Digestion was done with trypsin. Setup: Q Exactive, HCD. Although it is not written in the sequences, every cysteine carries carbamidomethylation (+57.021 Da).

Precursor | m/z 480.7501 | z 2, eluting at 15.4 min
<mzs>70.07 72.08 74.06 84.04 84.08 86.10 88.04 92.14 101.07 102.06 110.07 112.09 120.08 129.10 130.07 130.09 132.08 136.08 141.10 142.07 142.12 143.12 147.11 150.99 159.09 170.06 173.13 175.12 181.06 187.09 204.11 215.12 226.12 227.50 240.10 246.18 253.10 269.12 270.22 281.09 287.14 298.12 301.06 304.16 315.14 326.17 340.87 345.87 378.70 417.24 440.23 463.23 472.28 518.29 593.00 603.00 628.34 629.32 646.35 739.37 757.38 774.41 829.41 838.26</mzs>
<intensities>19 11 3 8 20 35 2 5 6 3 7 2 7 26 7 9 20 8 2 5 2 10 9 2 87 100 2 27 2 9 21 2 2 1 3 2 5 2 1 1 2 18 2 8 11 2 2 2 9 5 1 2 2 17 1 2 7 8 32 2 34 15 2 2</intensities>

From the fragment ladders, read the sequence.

The precursor at m/z 480.7501 with charge 2+ has a neutral mass of 959.486 Da.

From the C-terminus, the y series, with water plus one proton (19.018) as its origin:
y1 175.12: +156.10 = R
y2 304.16: +129.04 = E
y3 417.24: +113.08 = L/I
y4 518.29: +101.05 = T
y5 646.35: +128.06 = Q
y6 774.41: +128.06 = Q
What is left from the last y ion to MH+: 186.08 = W

This spectrum was matched to WQQTIER, which has a computed mass of 959.482 Da. The steps do not tell L from I, so the letters chosen there are not shown by the ladders.

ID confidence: 99%
Peak labels: 175.12 is y1+; 304.16 is y2+; 417.24 is y3+; 518.29 is y4+; 646.35 is y5+; 774.41 is y6+; 315.14 is b2+; 287.14 is y2-NH3+; 628.34 is y5-H2O+; 629.32 is y5-NH3+; 757.38 is y6-NH3+; 378.70 is y6-H2O++; 298.12 is b2-NH3+; 74.06 is Imm-T; 84.04 is Imm-E-H2O; 86.10 is Imm-L/I; 101.07 is Imm-Q; 102.06 is Imm-E; 112.09 is Imm-R-NH3; 159.09 is Imm-W